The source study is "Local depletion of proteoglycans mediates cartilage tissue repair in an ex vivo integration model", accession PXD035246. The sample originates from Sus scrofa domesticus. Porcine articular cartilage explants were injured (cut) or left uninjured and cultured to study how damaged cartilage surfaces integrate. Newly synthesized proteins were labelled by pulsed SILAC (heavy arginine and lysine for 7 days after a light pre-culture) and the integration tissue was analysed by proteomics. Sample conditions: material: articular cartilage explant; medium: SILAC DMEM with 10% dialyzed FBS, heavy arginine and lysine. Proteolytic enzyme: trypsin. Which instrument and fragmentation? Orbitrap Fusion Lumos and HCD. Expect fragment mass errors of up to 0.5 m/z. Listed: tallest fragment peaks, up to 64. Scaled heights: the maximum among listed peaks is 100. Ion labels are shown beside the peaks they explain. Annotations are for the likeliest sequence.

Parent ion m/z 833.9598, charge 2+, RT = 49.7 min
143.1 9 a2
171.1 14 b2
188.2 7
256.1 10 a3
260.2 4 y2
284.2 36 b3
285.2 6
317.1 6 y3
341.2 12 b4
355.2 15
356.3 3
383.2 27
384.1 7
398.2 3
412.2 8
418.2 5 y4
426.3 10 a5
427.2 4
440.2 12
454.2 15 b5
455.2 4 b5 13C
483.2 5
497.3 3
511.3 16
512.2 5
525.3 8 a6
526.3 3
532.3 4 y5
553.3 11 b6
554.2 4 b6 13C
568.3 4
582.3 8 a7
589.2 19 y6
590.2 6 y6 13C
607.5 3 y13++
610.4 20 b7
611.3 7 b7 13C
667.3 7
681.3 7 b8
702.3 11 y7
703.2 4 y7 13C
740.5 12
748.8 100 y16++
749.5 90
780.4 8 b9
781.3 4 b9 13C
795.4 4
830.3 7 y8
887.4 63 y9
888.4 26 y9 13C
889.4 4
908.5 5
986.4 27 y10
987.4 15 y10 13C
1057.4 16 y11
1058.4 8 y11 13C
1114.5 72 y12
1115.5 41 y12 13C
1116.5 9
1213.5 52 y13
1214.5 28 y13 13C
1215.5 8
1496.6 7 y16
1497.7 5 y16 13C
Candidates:
  GIP[Oxidation]GIVGAVGQIGNTGP[Oxidation]K	more likely than not, 75%
  anything else	less likely, 25%
Precursor neutral mass: 1665.905 Da